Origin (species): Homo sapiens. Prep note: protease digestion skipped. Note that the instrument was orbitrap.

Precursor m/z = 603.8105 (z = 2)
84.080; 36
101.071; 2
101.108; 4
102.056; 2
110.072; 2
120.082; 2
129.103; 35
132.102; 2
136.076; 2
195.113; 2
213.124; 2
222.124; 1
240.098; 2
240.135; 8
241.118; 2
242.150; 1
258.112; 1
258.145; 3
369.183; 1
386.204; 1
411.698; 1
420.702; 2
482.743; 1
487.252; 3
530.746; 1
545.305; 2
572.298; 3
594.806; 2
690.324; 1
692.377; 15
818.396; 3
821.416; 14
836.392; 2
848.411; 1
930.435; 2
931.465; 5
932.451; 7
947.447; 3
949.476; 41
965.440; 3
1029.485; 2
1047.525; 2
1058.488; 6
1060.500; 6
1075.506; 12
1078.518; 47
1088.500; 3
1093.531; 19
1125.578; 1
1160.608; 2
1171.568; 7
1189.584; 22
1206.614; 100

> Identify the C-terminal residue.
Leucine or isoleucine (L/I).

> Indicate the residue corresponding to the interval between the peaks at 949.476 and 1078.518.
Spacing 129.042 -> glutamate (E), residue mass 129.043.

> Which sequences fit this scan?
KEQEFREQI
P(correct): 0.99

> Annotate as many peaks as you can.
{"84.08": "imm K-NH3", "101.07": "imm Q", "101.11": "a1", "102.06": "imm E", "120.08": "imm F", "132.10": "y1", "240.14": "b2-H2O", "241.12": "b2-NH3", "242.15": "y2-H2O", "258.15": "b2", "386.20": "b3", "545.31": "y4", "594.81": "precursor-H2O++", "692.38": "y5", "821.42": "y6", "930.44": "b7-NH3", "931.47": "y7-H2O", "932.45": "y7-NH3", "949.48": "y7", "1058.49": "b8-NH3", "1060.50": "y8-H2O", "1078.52": "y8", "1206.61": "precursor"}

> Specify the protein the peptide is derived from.
Golgin subfamily A member 4 (GOLGA4, Q13439), residues 2125 to 2133.

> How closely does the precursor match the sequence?
Calculation gives m/z 603.8093, hence an error of +2.0 ppm.